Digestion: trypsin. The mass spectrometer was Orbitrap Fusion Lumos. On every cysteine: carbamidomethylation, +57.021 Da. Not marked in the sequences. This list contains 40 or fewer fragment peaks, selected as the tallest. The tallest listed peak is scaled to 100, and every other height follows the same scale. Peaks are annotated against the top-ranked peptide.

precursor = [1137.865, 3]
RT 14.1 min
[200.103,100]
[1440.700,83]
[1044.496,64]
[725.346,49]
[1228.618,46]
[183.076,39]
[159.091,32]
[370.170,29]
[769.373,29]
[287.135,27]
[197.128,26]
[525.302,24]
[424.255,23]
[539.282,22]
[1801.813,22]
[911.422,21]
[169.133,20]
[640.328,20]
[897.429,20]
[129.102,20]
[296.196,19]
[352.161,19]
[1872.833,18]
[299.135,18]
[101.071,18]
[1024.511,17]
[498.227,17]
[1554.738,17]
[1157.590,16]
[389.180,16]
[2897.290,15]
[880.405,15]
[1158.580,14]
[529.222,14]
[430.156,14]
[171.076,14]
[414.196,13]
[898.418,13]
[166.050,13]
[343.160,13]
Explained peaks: b2+ 200.103, y12+ 1440.700, y8+ 1044.496, y10+ 1228.618, b2-NH3+ 183.076, imm(W) 159.091, b4-H2O+ 370.170, y6+ 769.373, b3+ 287.135, int. PV 197.128, y4+ 525.302, int. QPVV 424.255, int. PVVQD 539.282, y15+ 1801.813, int. PV-CO 169.133, y5+ 640.328, y7+ 897.429, y1-H2O+ 129.102, int. PVV 296.196, y16+ 1872.833, imm(Q) 101.071, b5-H2O+ 498.227, y13+ 1554.738, y9+ 1157.590, y7-NH3+ 880.405, int. QDAD 430.156, int. STQP 414.196, int. VQD 343.160
Possible peptides:
1) AQSTQPVVQDADWLASCNPDALFQEDSYKK | 90%
Matched intensity: 78%
Neutral mass: 3410.573 Da
Stretches of unproven order: A1-Q2, T4-L14, S16-C17, P19-D20, S27-K30